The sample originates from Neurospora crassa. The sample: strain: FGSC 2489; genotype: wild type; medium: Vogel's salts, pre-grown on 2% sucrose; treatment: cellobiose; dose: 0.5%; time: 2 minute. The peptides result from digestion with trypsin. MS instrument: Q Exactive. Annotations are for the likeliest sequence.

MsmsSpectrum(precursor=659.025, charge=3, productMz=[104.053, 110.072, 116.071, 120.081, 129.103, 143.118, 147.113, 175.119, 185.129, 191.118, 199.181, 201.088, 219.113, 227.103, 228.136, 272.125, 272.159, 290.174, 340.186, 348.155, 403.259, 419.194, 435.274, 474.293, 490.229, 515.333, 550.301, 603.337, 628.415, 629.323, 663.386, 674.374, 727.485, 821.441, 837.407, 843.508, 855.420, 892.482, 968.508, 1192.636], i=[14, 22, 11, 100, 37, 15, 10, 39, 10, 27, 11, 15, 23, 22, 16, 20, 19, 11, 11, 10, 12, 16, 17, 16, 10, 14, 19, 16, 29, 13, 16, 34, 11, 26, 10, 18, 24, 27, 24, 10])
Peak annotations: 120.081 -> F immonium, 175.119 -> y1, 628.415 -> y5, 110.072 -> H immonium, 228.136 -> b2, 104.053 -> M immonium, 515.333 -> y4, 727.485 -> y6, 1192.636 -> y10
Proposed peptide: LNSAFHLGYNMVLNLLR 0.90
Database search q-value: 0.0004
Protein match: FRQ-interacting RNA helicase (frh, Q1K502)
Precursor neutral mass: 1974.053 Da
Order not fixed by the main ion series: L1-N2, S3-L7, G8-M11, N14-L16